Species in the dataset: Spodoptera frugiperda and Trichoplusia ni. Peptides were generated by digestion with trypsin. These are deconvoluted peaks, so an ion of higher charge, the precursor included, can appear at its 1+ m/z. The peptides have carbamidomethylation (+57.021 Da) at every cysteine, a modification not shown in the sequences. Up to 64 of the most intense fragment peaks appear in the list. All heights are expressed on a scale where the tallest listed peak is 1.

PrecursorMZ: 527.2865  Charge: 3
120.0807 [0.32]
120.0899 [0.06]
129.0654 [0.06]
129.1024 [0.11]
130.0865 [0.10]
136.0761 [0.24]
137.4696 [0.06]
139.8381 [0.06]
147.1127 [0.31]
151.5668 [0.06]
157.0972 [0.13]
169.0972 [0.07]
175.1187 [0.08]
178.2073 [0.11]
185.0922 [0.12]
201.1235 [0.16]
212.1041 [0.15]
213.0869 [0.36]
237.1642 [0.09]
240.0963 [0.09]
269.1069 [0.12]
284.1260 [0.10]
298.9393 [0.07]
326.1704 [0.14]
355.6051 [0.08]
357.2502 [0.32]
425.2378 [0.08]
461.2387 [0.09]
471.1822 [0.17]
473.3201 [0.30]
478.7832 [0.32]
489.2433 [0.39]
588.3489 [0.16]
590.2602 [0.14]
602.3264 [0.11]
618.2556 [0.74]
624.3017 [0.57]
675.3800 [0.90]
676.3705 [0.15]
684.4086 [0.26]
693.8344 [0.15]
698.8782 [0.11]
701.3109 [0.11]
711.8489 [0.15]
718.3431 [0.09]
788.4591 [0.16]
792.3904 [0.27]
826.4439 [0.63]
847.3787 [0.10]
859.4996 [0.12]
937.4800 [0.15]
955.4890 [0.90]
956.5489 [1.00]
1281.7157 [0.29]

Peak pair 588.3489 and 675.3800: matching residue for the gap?
Gap: 87.0311 | Match: serine (S) | Residue mass: 87.0320

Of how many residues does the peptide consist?
15 residues long.

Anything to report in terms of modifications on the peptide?
No, nothing to report.

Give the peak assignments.
m/z 956.5489: y9
m/z 675.3800: y6
m/z 624.3017: b6
m/z 478.7832: y9^2
m/z 147.1127: y1
m/z 473.3201: y4
m/z 1281.7157: y12
m/z 792.3904: b8
m/z 588.3489: y5
m/z 788.4591: y7
m/z 326.1704: internal PDI
m/z 157.0972: a2
m/z 859.4996: y8
m/z 185.0922: b2
m/z 129.1024: y1-H2O
m/z 130.0865: y1-NH3
m/z 237.1642: y4^2

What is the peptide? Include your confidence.
SPNPDIPALSDGRIK, probability 99%

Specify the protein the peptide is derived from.
Fatty acid synthase (LOC113498344, A0A7E5W0P0, Trichoplusia ni), residues 373 to 387.

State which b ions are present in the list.
b2, b6 and b8.

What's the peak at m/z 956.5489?
At m/z 956.5489 the ion is y9, which denotes the last 9 residues (PALSDGRIK), charge 1+.